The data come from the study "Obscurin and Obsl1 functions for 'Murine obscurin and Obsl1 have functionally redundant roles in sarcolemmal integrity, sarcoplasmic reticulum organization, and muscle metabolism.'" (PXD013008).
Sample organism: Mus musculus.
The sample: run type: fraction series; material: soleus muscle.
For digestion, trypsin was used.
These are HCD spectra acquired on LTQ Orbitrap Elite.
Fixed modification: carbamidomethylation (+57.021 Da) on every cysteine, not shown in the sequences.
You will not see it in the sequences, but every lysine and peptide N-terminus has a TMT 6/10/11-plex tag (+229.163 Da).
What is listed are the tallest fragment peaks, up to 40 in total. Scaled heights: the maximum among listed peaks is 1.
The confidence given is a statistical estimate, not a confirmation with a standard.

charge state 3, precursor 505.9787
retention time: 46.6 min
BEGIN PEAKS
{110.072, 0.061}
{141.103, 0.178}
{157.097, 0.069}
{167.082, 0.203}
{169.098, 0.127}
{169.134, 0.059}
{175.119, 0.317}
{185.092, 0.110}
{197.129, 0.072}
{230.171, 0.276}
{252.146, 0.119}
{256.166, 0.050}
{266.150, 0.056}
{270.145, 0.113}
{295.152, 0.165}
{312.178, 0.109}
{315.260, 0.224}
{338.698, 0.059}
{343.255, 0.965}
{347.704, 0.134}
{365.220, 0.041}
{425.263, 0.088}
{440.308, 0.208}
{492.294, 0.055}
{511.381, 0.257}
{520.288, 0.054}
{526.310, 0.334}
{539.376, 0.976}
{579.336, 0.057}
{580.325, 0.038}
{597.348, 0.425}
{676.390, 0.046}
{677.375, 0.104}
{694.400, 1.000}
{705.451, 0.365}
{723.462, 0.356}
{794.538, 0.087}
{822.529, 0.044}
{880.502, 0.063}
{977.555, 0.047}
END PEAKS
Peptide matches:
1. LPVPSVPATIHR | 99%
Molecular formula: C67[13C]4H119N18[15N]O17
Mass error: +0.4 ppm
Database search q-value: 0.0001
Taxon: Mus musculus
Annotated peaks:
ion	m/z
imm. H	110.072
internal-PA-CO	141.103
internal-PS-CO	157.097
internal-PS-H2O	167.082
internal-PA	169.098
internal-PV-CO	169.134
y1	175.119
internal-PS	185.092
internal-PV	197.129
intact tag	230.171
internal-PAT	270.145
y2-NH3	295.152
y2	312.178
a1	315.260
y6-H2O++	338.698
b1	343.255
y6++	347.704
y3	425.263
b2	440.308
a3	511.381
internal-PATIH	520.288
y4	526.310
b3	539.376
y5-H2O	579.336
y5-NH3	580.325
y5	597.348
y6-H2O	676.390
y6-NH3	677.375
y6	694.400
b5-H2O	705.451
b5	723.462
a6	794.538
b6	822.529
y8	880.502
y9	977.555